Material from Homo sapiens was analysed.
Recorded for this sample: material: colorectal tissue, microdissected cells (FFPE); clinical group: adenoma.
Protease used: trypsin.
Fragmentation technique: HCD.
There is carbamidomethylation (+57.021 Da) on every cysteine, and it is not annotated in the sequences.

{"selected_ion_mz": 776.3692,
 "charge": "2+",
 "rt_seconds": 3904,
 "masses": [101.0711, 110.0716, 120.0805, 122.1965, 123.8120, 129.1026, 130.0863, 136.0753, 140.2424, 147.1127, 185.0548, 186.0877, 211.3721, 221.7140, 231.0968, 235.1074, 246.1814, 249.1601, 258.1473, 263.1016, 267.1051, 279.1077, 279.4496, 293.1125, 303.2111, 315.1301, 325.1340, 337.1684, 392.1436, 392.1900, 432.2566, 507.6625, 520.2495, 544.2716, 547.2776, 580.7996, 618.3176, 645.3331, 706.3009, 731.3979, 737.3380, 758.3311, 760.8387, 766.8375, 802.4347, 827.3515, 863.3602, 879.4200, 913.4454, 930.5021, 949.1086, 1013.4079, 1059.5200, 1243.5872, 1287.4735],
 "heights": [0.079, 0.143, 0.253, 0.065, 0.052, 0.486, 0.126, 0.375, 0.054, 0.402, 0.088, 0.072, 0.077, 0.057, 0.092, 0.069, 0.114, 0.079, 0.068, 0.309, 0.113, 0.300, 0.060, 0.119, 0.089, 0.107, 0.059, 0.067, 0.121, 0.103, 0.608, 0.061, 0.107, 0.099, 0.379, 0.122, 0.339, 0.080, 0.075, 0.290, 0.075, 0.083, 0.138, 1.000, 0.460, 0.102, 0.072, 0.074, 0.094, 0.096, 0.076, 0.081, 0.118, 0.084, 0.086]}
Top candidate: FDETEQALAN(deam)ERK
Est. probability: 0.99
Calculated monoisotopic mass: 1550.7213 Da
Error: +1.7 ppm
Bond coverage: 10 of 12
Protein: Probable ATP-dependent RNA helicase DDX46 (DDX46, Q7L014)
Species: Homo sapiens
Observed mass: 1550.724 Da
Explained peaks: immonium Q (101.07); immonium F (120.08); y(1)-H2O (129.10); y(1)-NH3 (130.09); y(1) (147.11); int ET (231.10); a(2) (235.11); b(2) (263.10); y(2) (303.21); b(3) (392.14); y(3) (432.26); y(4) (547.28); y(10)^2 (580.80); y(5) (618.32); y(11)^2 (645.33); y(6) (731.40); y(7) (802.43); y(8) (930.50)